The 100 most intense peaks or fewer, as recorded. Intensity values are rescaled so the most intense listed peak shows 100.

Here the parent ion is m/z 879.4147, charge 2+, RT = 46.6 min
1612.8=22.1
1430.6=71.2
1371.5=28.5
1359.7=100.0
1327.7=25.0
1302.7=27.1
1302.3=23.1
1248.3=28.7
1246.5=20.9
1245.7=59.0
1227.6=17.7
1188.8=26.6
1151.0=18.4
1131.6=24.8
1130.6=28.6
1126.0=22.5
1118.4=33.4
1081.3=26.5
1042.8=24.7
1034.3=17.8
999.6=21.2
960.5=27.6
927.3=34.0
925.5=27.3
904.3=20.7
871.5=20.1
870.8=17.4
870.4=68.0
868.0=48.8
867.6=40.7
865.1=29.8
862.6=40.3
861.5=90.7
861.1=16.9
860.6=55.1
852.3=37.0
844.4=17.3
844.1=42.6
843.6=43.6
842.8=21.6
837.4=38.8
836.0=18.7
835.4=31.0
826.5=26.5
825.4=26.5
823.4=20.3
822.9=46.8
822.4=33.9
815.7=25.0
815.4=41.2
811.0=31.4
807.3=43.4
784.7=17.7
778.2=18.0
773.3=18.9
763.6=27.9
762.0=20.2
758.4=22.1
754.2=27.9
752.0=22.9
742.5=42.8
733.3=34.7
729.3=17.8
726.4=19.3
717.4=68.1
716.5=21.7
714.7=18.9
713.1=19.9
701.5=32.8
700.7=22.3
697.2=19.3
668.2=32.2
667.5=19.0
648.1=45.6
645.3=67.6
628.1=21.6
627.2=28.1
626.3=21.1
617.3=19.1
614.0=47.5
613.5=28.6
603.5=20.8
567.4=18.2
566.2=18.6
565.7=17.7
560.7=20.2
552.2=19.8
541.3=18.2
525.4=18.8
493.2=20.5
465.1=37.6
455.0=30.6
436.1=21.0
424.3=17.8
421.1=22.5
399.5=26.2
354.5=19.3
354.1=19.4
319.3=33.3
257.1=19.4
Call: AGGAAAGGGGGGGGWGGGGGTLAK (99%)
Modifications: none
Formula: C72H112N26O26
Precursor error: -5.3 ppm
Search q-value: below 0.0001
Taxon: Prymnesium parvum
Measured neutral mass: 1756.815 Da
Order not shown by the fragments: G3-A4, G14-W15, G18-K24
Peak assignments: b4 257.1, b6 399.5, b9-H2O 552.2, y7 603.5, b10 627.2, y9 717.4, y22(2+) 815.4, b14-H2O 837.4, y23(2+) 844.1, precursor-H2O(2+) 870.4, y11 960.5, y12-H2O 999.6, y15 1188.8, y16-H2O 1227.6, y16 1245.7, y17 1302.7, y18 1359.7, y19 1430.6, y22-NH3 1612.8

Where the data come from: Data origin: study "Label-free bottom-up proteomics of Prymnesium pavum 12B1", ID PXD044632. The sample was sourced from Prymnesium parvum. Experimental condition: strain: 12B1; material: lyophilized cell pellet; extract: tryptic peptides (urea/SDS lysate). The protease here was trypsin. Spectra were recorded on Orbitrap Fusion using CID fragmentation. Fragment tolerance: 0.5 m/z.